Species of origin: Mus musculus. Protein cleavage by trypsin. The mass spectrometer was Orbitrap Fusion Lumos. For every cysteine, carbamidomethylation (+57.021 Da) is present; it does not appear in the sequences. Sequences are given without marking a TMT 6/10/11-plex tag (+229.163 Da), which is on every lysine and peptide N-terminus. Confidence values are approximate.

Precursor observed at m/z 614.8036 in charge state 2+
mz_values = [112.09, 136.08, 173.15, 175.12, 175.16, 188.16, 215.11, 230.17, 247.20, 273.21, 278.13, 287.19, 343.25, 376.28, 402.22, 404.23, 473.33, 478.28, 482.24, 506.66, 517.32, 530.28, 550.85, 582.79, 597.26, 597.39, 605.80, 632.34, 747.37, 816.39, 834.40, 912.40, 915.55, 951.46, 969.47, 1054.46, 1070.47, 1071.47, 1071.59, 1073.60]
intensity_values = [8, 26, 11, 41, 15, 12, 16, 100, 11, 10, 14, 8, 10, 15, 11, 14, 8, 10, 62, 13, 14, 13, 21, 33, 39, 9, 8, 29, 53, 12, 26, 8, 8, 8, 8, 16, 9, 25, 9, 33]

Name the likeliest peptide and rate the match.
- SSIDDSYGR, 99%

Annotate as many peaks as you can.
| m/z | ion |
|---|---|
| 112.09 | imm(R-NH3) |
| 136.08 | imm(Y) |
| 175.12 | y1 |
| 215.11 | y2-NH3 |
| 230.17 | whole tag |
| 404.23 | b2 |
| 482.24 | y4 |
| 517.32 | b3 |
| 597.26 | y5 |
| 605.80 | precursor-H2O++ |
| 632.34 | b4 |
| 747.37 | b5 |
| 816.39 | b6-H2O |
| 834.40 | b6 |
| 912.40 | y8 |

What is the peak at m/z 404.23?
m/z 404.23 is labelled b2, which refers to the first 2 residues (SS), charge 1+.

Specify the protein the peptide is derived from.
Trinucleotide repeat-containing gene 6C protein (Tnrc6c, Q3UHC0), residues 1338 to 1346.

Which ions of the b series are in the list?
b2, b3, b4, b5 and b6.